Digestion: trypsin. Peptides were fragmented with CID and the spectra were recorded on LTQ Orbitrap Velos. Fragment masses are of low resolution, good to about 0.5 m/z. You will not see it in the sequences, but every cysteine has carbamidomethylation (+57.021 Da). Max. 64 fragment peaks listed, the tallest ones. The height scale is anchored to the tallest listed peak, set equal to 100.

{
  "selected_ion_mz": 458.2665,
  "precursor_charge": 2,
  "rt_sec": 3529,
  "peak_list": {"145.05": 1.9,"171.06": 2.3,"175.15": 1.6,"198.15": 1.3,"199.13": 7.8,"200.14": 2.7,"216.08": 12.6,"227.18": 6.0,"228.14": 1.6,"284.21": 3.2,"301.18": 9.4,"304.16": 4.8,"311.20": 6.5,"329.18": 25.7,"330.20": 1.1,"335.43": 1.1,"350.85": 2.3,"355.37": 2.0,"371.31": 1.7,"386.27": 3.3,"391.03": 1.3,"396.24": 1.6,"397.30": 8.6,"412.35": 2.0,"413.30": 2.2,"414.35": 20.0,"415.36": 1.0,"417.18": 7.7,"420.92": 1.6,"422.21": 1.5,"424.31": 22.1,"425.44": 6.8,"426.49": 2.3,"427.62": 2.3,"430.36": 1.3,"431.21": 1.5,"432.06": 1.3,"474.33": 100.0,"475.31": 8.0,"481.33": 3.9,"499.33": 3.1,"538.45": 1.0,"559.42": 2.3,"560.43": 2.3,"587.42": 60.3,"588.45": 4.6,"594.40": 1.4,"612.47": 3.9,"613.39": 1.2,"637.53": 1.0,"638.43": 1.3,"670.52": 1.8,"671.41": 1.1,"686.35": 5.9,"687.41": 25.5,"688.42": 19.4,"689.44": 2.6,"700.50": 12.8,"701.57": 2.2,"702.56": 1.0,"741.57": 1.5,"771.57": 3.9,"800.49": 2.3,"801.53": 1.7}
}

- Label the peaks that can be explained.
  304.16,y(2)
417.18,y(3)
474.33,y(4)
587.42,y(5)
700.50,y(6)
350.85,y(6)^2+
771.57,y(7)
386.27,y(7)^2+
216.08,b(3)
329.18,b(4)
499.33,b(6)
612.47,b(7)
199.13,b(3)-NH3
311.20,b(4)-H2O
424.31,b(5)-H2O
481.33,b(6)-H2O
301.18,a(4)
414.35,a(5)
425.44,b(5)-H2O isotope
475.31,y(4) isotope
588.45,y(5) isotope
613.39,b(7) isotope
701.57,y(6) isotope

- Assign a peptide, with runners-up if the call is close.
  SGALLGLER
ID confidence: 0.99
Other possibilities: none found